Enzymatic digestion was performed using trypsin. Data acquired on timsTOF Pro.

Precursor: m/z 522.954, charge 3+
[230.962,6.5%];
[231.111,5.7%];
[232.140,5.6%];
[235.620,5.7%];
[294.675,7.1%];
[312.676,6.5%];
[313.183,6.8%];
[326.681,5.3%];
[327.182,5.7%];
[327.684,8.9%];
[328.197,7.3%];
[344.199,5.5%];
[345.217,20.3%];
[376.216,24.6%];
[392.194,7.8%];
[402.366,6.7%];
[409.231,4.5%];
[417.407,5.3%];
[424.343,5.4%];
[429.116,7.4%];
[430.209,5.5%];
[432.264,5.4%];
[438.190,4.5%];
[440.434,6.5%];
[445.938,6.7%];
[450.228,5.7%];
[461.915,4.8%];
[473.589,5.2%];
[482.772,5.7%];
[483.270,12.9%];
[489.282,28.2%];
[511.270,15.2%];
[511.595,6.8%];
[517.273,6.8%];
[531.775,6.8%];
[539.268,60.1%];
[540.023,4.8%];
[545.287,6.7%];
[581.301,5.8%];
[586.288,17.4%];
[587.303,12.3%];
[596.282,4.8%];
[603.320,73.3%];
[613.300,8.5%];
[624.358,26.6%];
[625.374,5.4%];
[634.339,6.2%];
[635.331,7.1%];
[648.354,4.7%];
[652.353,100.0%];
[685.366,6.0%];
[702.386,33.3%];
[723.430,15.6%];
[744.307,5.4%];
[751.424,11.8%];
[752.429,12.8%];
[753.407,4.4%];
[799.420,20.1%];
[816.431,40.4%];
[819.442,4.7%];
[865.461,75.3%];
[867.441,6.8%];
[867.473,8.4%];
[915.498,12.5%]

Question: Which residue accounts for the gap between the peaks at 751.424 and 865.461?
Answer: The gap equals 114.037 and corresponds to asparagine (N), which has a residue mass of 114.043.

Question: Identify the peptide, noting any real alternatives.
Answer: RHSSALVNVNGSIGR
Est. probability: 0.99

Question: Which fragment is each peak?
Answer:
m/z 652.353: b6
m/z 865.461: b8
m/z 603.320: y6
m/z 539.268: b5
m/z 816.431: y8
m/z 702.386: y7
m/z 489.282: y5
m/z 624.358: a6
m/z 376.216: b7++
m/z 799.420: y8-NH3
m/z 586.288: y6-NH3
m/z 723.430: a7
m/z 511.270: a5
m/z 915.498: y9
m/z 751.424: b7
m/z 328.197: y3-NH3
m/z 635.331: b6-NH3
m/z 517.273: prec-NH3+++
m/z 634.339: b6-H2O
m/z 685.366: y7-NH3
m/z 482.772: b9++
m/z 450.228: b4-H2O
m/z 232.140: y2
m/z 432.264: y4
m/z 326.681: b6++

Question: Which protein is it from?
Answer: TonB-dependent outer membrane receptor (CCNA_01738, A0A0H3C848), residues 118 to 132.

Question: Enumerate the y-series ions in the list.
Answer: y2, y4, y5, y6, y7, y8 and y9.

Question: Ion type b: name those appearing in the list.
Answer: b5, b6, b7, b8 and b9.

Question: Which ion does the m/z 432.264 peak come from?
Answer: Identity of m/z 432.264: y4 - the last 4 residues (SIGR), charge 1+.